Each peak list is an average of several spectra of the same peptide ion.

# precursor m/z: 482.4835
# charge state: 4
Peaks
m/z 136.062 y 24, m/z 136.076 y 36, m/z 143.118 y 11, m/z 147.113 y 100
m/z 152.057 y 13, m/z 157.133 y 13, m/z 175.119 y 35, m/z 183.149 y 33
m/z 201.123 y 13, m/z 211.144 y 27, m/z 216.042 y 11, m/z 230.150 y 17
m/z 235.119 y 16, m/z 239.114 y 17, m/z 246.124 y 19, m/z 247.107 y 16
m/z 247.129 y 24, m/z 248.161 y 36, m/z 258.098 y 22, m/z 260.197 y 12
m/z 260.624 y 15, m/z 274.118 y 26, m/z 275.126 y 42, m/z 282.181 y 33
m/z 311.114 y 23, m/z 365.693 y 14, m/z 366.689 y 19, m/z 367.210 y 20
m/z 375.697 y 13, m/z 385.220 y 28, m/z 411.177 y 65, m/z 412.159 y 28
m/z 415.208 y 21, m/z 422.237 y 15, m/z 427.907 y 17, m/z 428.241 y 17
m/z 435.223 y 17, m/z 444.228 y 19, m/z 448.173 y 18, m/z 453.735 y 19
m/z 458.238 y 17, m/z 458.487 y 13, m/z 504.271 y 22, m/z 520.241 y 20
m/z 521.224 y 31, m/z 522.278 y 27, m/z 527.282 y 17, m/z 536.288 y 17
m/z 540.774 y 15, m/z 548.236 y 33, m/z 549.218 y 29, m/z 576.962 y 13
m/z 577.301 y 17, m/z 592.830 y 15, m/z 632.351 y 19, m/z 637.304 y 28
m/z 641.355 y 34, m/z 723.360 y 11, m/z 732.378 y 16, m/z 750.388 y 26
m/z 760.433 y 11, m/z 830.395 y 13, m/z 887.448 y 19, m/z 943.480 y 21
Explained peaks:
147.113 → y1
248.161 → y2
385.220 → y3
522.278 → y4
637.304 → y5
750.388 → y6
375.697 → y6²⁺
887.448 → y7
444.228 → y7²⁺
536.288 → y9²⁺
592.830 → y10²⁺
641.355 → y11²⁺
427.907 → y11³⁺
230.150 → y2-H2O
367.210 → y3-H2O
504.271 → y4-H2O
732.378 → y6-H2O
366.689 → y6-H2O²⁺
435.223 → y7-H2O²⁺
527.282 → y9-H2O²⁺
632.351 → y11-H2O²⁺
274.118 → b2-H2O
183.149 → internal PL-CO
211.144 → internal PL
235.119 → internal HP
239.114 → internal HT
247.129 → internal HH-CO
275.126 → internal HH
282.181 → internal PLA
136.076 → immonium Y
428.241 → y11³⁺+i
Rank 1: QYH(+79.97)HPLAIHLDHHTK [almost certain]
Molecular formula: C84H124N27O24P
Calculated monoisotopic mass: 1925.9050 Da
Intensity explained: 55%
Source protein: D-tagatose-1,6-bisphosphate aldolase subunit GatY (gatY, P0C8J6)
Location: 72-86

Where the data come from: The material is from Escherichia coli. The experiment used HCD for fragmentation.